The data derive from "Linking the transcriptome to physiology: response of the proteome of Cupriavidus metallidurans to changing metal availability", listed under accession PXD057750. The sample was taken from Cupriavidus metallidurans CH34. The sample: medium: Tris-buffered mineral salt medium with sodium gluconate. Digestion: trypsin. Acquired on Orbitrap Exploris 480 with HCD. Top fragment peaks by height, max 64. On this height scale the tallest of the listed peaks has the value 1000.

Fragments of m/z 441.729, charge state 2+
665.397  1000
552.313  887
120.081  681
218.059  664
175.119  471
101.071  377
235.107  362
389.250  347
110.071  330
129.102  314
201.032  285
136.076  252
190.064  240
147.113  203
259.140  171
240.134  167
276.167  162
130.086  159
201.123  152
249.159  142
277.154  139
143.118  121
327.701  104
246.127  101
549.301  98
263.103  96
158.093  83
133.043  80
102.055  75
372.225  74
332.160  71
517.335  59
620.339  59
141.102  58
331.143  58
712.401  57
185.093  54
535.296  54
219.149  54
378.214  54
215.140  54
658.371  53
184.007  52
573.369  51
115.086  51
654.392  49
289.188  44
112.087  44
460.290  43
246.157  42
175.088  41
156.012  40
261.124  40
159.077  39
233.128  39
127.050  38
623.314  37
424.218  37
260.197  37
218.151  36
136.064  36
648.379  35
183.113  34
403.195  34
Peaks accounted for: y1 at 175.119, y2 at 276.167, y3 at 389.250, y4 at 552.313, y5 at 665.397, b2 at 218.059, b3 at 331.143, y1-NH3 at 158.093, y2-NH3 at 259.140, y3-NH3 at 372.225, a2 at 190.064, internal LT at 215.140, internal LY-CO at 249.159, internal LY at 277.154, Imm-R-NH3 at 112.087, Imm-C(cam) at 133.043, Imm-Y at 136.076
Proposed peptide: GC[+57.0215]LYLTR - 99%
Calculated monoisotopic mass: 881.4429 Da | Intensity explained: 49% | Cleavages seen: 5 of 6 | Protein match: Quinone oxidoreductase, NADPH-dependent (qor, Q1LRZ3) | Protein positions: 259-265 | Taxon: Cupriavidus metallidurans | Neutral mass: 881.443 Da